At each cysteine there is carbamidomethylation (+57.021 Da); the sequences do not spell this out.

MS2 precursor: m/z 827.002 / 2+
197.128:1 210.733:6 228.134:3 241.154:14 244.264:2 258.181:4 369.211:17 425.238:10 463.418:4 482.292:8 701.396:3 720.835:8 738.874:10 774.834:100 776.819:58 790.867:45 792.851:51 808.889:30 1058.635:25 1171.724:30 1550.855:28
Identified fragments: 1058.64 y(10); 1171.72 y(11); 241.15 b(2); 369.21 b(3); 482.29 b(4); 425.24 int. PVLD
Match: [Formyl]-IVQIIGPVLDIVFAK 35%; alternatively other 65%

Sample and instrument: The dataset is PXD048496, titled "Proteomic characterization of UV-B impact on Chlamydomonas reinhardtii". In terms of species, the sample is from Chlamydomonas reinhardtii. Conditions of this sample: material: cells, membrane-enriched pellet; treatment: UV-B; time: 16 h; medium: High Salt Medium. The protease here was trypsin. Acquisition instrument: Q Exactive HF.